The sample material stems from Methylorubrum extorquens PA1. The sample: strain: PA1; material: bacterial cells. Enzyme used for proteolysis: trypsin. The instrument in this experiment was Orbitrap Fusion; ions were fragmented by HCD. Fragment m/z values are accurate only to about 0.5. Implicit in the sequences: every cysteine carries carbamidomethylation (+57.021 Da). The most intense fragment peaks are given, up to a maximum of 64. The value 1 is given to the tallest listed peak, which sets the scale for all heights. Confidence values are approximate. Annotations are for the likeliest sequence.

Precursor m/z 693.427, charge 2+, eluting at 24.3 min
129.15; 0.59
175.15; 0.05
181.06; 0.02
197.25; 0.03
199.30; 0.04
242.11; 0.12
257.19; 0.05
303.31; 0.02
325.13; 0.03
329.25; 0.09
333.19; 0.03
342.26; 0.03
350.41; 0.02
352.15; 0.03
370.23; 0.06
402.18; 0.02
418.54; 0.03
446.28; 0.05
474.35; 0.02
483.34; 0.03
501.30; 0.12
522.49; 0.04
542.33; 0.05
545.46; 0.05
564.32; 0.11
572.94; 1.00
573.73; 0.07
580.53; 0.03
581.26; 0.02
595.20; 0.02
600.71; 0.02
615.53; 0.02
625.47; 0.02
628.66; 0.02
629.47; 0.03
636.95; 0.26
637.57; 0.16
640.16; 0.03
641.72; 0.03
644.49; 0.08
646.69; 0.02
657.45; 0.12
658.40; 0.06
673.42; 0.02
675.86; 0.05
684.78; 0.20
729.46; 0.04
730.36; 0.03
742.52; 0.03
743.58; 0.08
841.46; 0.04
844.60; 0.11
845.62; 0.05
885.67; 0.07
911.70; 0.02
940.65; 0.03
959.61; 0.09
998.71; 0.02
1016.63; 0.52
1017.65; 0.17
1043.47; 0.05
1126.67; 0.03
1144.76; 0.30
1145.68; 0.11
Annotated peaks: y1 +R 175.15, y3 +TG 333.19, y4 +L 446.28, y5 +V 545.46, y6 +V 644.49, y7 +V 743.58, y8 +T 844.60, y9 +D 959.61, y10 +G 1016.63, y11 +K 1144.76, y11 2+ 572.94, y12 2+ +K 636.95, b2 +IK 242.11, b3 +K 370.23, b5 +GD 542.33, b7 +TV 742.52, b8 +V 841.46, b9 +V 940.65, y10-H2O 998.71, y11-H2O 1126.67, b6-H2O 625.47, a3 342.26, precursor-H2O 2+ 684.78, y8 13C 845.62, y10 13C 1017.65, y11 13C 1145.68
Candidates:
* IKKGDTVVVLTGR (high)
Modifications: none | Formula: C61H112N18O18 | Calculated monoisotopic mass: 1384.8402 Da | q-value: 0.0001 | Protein match: Large ribosomal subunit protein uL24 (rplX, A9W4S9) | Residues: 5-17 | Stretches of unproven order: T11-G12